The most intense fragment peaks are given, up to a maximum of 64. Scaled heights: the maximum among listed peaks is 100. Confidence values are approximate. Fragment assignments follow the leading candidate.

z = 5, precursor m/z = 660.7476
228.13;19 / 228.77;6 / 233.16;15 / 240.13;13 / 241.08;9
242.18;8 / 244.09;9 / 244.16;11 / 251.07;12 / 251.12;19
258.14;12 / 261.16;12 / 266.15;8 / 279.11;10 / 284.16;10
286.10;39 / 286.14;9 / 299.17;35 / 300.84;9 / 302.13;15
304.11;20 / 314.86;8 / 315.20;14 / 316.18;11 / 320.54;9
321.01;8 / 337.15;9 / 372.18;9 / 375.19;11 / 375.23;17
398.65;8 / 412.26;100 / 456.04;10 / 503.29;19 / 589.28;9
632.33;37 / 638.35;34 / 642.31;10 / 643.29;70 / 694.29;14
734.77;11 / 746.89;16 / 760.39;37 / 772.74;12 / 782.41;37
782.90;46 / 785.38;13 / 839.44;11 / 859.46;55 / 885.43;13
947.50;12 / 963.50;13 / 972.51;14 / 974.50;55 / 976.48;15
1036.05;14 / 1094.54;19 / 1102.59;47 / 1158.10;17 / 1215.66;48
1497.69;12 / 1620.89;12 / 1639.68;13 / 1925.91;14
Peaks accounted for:
* 286.10 = internal TSD-H2O
* 299.17 = internal ANL
* 302.13 = internal SDV
* 304.11 = internal TSD
* 316.18 = b3
* 372.18 = y6-NH3++
* 375.23 = y3
* 503.29 = y4
* 632.33 = y5
* 760.39 = y6
* 859.46 = y7
* 963.50 = y16-NH3++
* 974.50 = y8
* 1036.05 = y17++
* 1102.59 = y9
* 1215.66 = y10
Call: TLTSDVANLANEKEELNNKLKDVQEQLSR (confidence 90%)
Mods: none
Monoisotopic mass: 3298.7005 Da
Error: +0.3 ppm
Protein: Rho-associated protein kinase 2 (ROCK2, O75116)

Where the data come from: Source organism: Homo sapiens. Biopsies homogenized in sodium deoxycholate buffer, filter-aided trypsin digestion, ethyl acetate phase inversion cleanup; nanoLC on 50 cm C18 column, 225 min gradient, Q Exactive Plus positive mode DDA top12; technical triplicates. Sample details: material: colon mucosa biopsy; clinical group: rheumatoid arthritis, gastrointestinal healthy; method: label-free LC-MS/MS, Q Exactive Plus, positive DDA. Digestion: trypsin. Fragmentation: HCD.